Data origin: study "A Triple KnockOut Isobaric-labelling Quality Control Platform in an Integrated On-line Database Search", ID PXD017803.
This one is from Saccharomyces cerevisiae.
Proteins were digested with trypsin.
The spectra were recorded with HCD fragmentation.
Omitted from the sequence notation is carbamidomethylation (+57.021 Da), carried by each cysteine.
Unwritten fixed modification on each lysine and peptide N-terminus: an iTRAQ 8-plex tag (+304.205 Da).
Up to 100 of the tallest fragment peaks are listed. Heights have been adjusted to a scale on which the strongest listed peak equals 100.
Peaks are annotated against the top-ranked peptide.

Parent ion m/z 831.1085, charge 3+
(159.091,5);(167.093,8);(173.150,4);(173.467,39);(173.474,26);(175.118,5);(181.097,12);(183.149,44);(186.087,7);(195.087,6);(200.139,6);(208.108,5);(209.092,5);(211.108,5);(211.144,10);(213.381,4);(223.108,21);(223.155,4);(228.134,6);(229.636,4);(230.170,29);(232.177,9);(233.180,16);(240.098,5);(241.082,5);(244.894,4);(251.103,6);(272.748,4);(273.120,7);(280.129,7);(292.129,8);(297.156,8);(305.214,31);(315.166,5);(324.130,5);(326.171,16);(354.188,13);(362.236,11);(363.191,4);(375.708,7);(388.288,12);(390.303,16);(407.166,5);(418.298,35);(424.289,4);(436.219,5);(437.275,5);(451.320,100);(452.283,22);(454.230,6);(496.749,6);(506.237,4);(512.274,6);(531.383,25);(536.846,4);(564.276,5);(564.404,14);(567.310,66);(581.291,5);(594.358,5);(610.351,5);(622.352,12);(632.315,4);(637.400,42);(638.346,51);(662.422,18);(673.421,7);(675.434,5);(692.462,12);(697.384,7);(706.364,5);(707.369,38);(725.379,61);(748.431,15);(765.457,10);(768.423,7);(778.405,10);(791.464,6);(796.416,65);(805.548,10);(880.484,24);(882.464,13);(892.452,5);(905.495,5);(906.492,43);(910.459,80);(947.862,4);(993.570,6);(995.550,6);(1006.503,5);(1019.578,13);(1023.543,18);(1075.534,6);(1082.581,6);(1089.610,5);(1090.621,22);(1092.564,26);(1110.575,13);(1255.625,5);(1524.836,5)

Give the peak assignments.
Imm-W	159.091
internal PI-CO	183.149
internal AN	186.087
internal NL-CO	200.139
internal PI	211.144
internal SY-CO	223.108
internal NL	228.134
internal SY	251.103
internal SAN	273.120
internal YQ	292.129
internal NLS-H2O	297.156
tag ion	305.214
internal NLS	315.166
internal PID	326.171
a1	424.289
y1	451.320
b1	452.283
internal QPID	454.230
b2	567.310
a3	610.351
y2	637.400
b3	638.346
a4	697.384
b4-H2O	707.369
b4	725.379
y3-NH3	748.431
y3	765.457
a5	768.423
b5-H2O	778.405
b5	796.416
y4	880.484
a6	882.464
b6-H2O	892.452
b6	910.459
y5	993.570
a7	995.550
b7	1023.543
a8	1082.581
y6	1090.621
b8-H2O	1092.564
b8	1110.575
b9-H2O	1255.625

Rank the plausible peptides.
FDASANLSYQPIDQWK
ID confidence: 99%
Also possible: none

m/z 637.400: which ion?
m/z: 637.400 | Ion: y2 | Description: the last 2 residues (WK), charge 1+

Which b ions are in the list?
b1, b2, b3, b4, b5, b6, b7 and b8.

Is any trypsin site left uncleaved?
Zero missed sites.